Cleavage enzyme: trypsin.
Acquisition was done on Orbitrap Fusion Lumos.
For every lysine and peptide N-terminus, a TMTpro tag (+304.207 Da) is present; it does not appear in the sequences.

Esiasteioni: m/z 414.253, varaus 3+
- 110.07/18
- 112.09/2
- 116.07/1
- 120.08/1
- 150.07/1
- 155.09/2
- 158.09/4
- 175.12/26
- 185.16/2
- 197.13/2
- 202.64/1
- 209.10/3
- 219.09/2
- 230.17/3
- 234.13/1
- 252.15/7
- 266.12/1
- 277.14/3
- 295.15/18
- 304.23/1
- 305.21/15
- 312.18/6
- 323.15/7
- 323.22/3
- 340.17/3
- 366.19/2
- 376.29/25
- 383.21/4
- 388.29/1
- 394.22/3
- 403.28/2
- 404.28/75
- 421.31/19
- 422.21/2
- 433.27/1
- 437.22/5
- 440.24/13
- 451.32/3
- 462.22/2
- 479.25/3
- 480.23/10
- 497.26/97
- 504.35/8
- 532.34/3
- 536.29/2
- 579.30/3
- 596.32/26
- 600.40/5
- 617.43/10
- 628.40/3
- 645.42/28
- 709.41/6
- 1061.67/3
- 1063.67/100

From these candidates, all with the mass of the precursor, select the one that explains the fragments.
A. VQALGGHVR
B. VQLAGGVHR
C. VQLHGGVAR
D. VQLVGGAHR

Choice D (VQLVGGAHR). A count of matched b and y ions gives 4 for A, 7 for B, 6 for C and 10 for D.

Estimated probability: 0.99
Matched peaks:
imm H 110.07
imm R-NH3 112.09
y1-NH3 158.09
y1 175.12
int AH 209.10
int GAH 266.12
y2-NH3 295.15
cleaved tag 305.21
y2 312.18
int GGAH 323.15
y3-NH3 366.19
a1 376.29
y3 383.21
b1 404.28
y4 440.24
y5-NH3 480.23
y5 497.26
a2 504.35
b2 532.34
y6-NH3 579.30
y6 596.32
a3 617.43
b3-NH3 628.40
b3 645.42
y7 709.41